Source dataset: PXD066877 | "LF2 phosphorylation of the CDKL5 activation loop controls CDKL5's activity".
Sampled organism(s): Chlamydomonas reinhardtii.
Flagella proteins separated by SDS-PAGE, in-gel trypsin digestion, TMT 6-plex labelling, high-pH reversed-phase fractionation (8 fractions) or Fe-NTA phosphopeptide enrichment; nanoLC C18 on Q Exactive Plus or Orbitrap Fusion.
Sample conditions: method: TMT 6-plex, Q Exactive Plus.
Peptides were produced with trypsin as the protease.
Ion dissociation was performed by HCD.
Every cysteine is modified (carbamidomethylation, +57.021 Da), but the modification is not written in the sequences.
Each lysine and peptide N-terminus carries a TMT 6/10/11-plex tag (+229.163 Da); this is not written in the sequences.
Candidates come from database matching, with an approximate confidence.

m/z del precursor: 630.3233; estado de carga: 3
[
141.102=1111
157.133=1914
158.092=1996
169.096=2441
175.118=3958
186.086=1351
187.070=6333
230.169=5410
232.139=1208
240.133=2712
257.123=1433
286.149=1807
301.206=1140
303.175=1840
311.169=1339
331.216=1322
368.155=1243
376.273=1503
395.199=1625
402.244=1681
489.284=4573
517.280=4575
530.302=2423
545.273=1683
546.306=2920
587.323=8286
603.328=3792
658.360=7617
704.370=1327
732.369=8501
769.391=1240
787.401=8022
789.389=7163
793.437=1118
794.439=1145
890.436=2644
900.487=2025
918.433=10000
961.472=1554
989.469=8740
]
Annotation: y1-17 158.092, y1 175.118, AGG internal 186.086, GE internal 187.070, intact tag 230.169, y2 232.139, AGGA internal 257.123, y3-17 286.149, y3 303.175, b1 331.216, y4 402.244, b3 489.284, y6 530.302, b4 546.306, y7 587.323, b5 603.328, y8 658.360, a6 704.370, b6 732.369, y9-18 769.391, y9 787.401, b7 789.389, a8 890.436, y10 900.487, b8 918.433, a9 961.472, b9 989.469
Top hit: TSAGGEGEAIEAGGAVAGR
Confidence: 99%
PTMs: only the fixed ones
Share of listed intensity explained: 82%
Neutral mass: 1887.948 Da
Stretches of unproven order: S2-A3, G14-A15